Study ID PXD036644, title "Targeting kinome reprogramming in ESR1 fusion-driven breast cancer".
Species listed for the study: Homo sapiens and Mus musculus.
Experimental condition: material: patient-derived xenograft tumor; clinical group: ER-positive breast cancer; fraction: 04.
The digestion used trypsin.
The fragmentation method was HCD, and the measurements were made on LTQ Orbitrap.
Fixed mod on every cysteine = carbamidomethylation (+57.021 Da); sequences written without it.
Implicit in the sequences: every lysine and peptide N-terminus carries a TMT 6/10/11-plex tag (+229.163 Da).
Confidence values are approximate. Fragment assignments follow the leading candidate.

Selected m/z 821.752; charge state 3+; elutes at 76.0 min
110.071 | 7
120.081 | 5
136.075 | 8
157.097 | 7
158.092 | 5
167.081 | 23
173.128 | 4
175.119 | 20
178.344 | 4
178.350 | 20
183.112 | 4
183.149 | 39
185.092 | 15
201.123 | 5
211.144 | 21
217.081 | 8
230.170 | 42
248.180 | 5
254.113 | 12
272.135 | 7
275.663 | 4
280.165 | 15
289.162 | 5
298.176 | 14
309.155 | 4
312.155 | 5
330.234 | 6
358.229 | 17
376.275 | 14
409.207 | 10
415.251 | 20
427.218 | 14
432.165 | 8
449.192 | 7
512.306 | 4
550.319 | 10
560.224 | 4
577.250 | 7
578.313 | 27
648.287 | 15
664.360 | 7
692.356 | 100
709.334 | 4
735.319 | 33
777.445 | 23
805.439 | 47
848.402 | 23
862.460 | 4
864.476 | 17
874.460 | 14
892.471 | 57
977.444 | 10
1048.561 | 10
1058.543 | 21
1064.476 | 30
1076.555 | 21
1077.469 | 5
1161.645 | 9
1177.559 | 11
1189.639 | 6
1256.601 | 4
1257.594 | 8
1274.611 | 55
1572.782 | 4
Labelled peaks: 175.119: y1 +R, 289.162: y2 +N, 449.192: y3 +C, 577.250: y4 +Q, 648.287: y5 +A, 735.319: y6 +S, 848.402: y7 +I, 977.444: y8 +E, 1064.476: y9 +S, 1177.559: y10 +L, 1274.611: y11 +P, 358.229: b1 +Q, 415.251: b2 +G, 578.313: b3 +Y, 692.356: b4 +N, 805.439: b5 +L, 892.471: b6 +S, 1076.555: b8 +PS, 1189.639: b9 +I, 158.092: y1-NH3, 272.135: y2-NH3, 432.165: y3-NH3, 560.224: y4-NH3, 1256.601: y11-H2O, 1257.594: y11-NH3, 874.460: b6-H2O, 1058.543: b8-H2O, 330.234: a1, 550.319: a3, 664.360: a4, 777.445: a5, 864.476: a6, 1048.561: a8, 1161.645: a9, 157.097: int SP-CO, 167.081: int SP-H2O, 173.128: int LS-CO, 183.112: int LS-H2O, 183.149: int IP-CO, 185.092: int SP, 201.123: int LS, 211.144: int IP, 217.081: int SE, 280.165: int LSP-H2O, 298.176: int LSP, 427.218: int PLSE, 136.075: imm Y, 230.170: intact tag
Proposed peptides: {"QGYNLSPSIPLSEISAQCNR": 0.99}
Modifications: only the fixed ones; Formula: C102[13C]4H172N29[15N]O35S; Calculated mass: 2462.2427 Da; Intensity explained: 89%; Cleavages seen: 18 of 19; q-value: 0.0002; Protein's organism: Mus musculus; Precursor neutral mass: 2462.234 Da; Order taken from the database: P7-S8